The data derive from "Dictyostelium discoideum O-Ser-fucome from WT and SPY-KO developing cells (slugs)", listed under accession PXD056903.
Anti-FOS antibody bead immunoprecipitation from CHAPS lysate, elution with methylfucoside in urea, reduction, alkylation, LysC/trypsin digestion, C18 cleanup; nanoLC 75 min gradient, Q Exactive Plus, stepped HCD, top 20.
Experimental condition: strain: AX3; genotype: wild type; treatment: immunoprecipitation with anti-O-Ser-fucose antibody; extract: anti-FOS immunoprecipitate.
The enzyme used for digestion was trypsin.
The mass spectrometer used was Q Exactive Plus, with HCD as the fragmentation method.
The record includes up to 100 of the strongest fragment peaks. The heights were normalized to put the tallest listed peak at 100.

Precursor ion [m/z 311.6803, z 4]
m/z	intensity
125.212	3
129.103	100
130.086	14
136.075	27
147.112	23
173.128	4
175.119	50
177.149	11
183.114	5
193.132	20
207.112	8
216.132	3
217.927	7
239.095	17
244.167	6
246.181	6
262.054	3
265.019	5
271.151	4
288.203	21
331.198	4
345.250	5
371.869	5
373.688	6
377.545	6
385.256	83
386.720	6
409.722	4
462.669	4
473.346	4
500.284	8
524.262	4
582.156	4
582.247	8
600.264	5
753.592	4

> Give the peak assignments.
- y1, 175.119
- y2, 288.203
- y3, 385.256
- y3^2+, 193.132
- y4, 500.284
- y7^2+, 386.720
- y10^3+, 377.545

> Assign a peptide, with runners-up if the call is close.
LKETGSKDPLR
Confidence: firm

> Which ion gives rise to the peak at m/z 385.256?
The m/z 385.256 peak is y3, meaning the last 3 residues (PLR), charge 1+.

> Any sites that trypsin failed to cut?
After K2 and K7; 2 in total.

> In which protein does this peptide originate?
Calcium-binding protein A (cbpA, P42529), residues 33 to 43.